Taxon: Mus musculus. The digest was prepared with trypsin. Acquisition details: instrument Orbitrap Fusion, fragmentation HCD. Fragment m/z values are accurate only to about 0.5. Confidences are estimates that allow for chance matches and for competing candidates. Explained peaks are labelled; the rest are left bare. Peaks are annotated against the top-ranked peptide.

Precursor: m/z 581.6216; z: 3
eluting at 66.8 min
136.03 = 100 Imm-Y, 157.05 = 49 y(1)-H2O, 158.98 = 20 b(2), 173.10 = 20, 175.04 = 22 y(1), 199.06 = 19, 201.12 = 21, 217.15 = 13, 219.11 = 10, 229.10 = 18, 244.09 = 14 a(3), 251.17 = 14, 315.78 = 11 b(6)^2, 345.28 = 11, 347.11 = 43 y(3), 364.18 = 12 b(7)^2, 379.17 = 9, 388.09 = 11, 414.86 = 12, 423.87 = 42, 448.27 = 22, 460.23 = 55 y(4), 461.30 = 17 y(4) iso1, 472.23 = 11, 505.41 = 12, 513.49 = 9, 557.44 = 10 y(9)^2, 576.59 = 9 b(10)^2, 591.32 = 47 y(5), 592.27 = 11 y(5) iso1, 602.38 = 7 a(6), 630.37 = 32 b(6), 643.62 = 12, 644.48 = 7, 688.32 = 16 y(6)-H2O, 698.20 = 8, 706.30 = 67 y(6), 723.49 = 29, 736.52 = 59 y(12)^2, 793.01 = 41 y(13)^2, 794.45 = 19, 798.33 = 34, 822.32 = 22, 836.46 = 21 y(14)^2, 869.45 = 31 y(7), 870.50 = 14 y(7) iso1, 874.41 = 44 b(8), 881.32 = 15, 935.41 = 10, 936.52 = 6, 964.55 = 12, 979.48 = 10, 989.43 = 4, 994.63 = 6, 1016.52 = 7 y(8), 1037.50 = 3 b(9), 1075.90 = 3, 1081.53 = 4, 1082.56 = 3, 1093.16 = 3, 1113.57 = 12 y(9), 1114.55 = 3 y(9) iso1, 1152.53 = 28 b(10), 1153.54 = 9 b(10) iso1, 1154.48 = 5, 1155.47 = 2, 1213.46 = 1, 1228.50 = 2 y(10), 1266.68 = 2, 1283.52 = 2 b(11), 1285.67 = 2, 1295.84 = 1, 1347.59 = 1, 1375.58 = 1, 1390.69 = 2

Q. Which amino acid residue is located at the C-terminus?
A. Arginine, R.

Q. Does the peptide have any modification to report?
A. Modifications to report: none.

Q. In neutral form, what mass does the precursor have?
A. Result 1741.843 Da; calc: (m/z − 1.00728) × 3.

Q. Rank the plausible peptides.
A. {"ASISRDPFYDMLATR": "99%"}

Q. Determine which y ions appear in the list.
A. y1, y3, y4, y5, y6, y7, y8, y9, y10, y12, y13 and y14.

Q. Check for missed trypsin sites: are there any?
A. Yes; the enzyme missed 1, after R5.

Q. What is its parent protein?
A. Cytohesin-3 (Cyth3, O08967), residues 377 to 391.

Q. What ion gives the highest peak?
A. You are looking at Imm-Y at m/z 136.03, which corresponds to the immonium ion of tyrosine.